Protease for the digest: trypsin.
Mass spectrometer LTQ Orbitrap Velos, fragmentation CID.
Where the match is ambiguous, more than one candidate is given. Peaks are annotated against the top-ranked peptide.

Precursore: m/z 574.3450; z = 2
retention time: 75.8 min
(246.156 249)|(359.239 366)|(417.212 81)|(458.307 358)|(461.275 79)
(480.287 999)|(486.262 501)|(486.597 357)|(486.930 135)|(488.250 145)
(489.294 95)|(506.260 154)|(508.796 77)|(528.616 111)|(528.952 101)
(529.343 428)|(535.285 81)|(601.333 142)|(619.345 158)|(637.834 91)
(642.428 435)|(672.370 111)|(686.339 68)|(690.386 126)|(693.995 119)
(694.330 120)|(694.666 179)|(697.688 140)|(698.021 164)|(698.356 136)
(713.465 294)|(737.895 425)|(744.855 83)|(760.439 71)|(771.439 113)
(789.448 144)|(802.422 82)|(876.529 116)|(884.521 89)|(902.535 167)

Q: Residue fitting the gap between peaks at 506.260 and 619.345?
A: The step is 113.085; leucine or isoleucine (L/I) has residue mass 113.084 and matches it.

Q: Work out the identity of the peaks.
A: 246.156: y2, 359.239: y3, 458.307: y4, 529.343: y5, 642.428: y6, 713.465: y7, 876.529: y8, 489.294: y9^2, 506.260: b5, 619.345: b6, 690.386: b7, 789.448: b8, 902.535: b9, 480.287: y9-H2O^2, 508.796: y10-H2O^2, 417.212: b4-H2O, 488.250: b5-H2O, 601.333: b6-H2O, 672.370: b7-H2O, 771.439: b8-H2O, 884.521: b9-H2O

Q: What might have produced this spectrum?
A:
#1 IGTYALAVLAR (very strong, 99%)

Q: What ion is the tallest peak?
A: The ion y9-H2O^2 accounts for m/z 480.287: the last 9 residues (TYALAVLAR), charge 2+ after loss of water.